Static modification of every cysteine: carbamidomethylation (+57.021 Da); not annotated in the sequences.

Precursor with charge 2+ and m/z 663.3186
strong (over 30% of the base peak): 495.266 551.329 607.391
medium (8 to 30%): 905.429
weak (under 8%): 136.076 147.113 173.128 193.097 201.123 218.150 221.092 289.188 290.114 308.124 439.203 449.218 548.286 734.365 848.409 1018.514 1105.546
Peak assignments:
147.113,y1
218.150,y2
289.188,y3
449.218,y4
548.286,y5
734.365,y6
848.409,y7
905.429,y8
1018.514,y9
1105.546,y10
221.092,b2
308.124,b3
201.123,y2-NH3
290.114,b3-H2O
193.097,a2
136.076,imm. Y
Sequences that fit:
  GYSLGNWVCAAK (99%)
Molecular formula: C59H88N16O17S
Theoretical neutral mass: 1324.6234 Da
Error: -0.6 ppm
Explained intensity: 19%
Bonds covered: 10 of 11
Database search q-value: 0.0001
Protein: Lysozyme C (LYZ, P00698)
Taxon: Gallus gallus
Observed mass: 1324.623 Da
Order not fixed by the main ion series: G1-Y2

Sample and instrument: The enzyme used for digestion was trypsin. Acquisition details: instrument Orbitrap Exploris 480, fragmentation HCD.